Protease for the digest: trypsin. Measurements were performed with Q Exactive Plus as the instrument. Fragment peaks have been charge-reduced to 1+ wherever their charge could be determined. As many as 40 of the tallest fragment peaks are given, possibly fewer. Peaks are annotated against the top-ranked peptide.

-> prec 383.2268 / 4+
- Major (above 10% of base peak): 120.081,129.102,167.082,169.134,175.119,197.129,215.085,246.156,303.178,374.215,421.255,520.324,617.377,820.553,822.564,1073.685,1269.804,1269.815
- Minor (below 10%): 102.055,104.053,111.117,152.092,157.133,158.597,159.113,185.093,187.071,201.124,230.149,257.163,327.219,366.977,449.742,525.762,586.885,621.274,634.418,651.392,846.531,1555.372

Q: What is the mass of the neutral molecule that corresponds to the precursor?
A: The expression (m/z − 1.00728) × 4 evaluates to 1528.878 Da.

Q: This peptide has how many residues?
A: A total of 13 residues.

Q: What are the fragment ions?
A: y1 at 175.119, y3 at 421.255, y4 at 520.324, y5 at 617.377, y9 at 1073.685, y10(2+) at 586.885, y11 at 1269.804, y2-17 at 257.163, a1 at 102.055, int. PV-28 at 169.134, int. PV at 197.129, int. VT at 201.124, int. TK at 230.149, imm(M) at 104.053, imm(F) at 120.081

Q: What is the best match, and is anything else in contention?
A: EMPVKVTKPVFVR
Est. probability: 99%

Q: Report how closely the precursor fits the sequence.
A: Using the theoretical m/z of 383.2273, one obtains an error of -1.2 ppm.

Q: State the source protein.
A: Aminomethyltransferase (gcvT, Q8XD32), residues 346 to 358.